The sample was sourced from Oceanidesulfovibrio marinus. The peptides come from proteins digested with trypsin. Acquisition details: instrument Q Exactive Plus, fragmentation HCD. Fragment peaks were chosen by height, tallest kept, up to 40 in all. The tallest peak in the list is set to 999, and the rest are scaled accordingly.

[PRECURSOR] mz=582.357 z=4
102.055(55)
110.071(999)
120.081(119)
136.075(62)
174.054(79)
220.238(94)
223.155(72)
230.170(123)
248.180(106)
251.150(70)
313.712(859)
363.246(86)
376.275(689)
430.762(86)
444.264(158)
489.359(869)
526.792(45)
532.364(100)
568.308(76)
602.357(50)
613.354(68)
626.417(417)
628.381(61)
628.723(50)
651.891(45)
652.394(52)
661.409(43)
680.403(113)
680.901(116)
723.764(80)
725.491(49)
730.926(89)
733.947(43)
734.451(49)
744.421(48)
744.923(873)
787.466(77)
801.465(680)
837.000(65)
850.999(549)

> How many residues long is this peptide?
Number of residues: 16.

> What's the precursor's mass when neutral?
Evaluating 4 × (m/z − 1.00728) gives 2325.399 Da.

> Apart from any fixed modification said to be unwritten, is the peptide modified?
Yes, the peptide has a TMT 6/10/11-plex tag on the N-terminus and a TMT 6/10/11-plex tag on K16.

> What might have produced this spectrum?
(tmt)-VDFIRPVFVGELVHLK(tmt)
Probability correct: 99%

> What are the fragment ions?
immonium E (102.055) | immonium H (110.071) | immonium F (120.081) | internal HL-CO (223.155) | tag ion (230.170) | internal HL (251.150) | y3²⁺ (313.712) | y4²⁺ (363.246) | y1 (376.275) | b5²⁺ (430.762) | b2 (444.264) | y2 (489.359) | b8²⁺ (602.357) | b14³⁺ (613.354) | y3 (626.417) | y14³⁺ (628.381) | b9²⁺ (651.891) | b9²⁺ iso1 (652.394) | b10²⁺ (680.403) | b10²⁺ iso1 (680.901) | y4 (725.491) | y11²⁺ (733.947) | y11²⁺ iso1 (734.451) | b11²⁺ (744.923) | b12²⁺ (801.465) | b13²⁺ (850.999)

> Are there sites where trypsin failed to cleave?
No site was missed.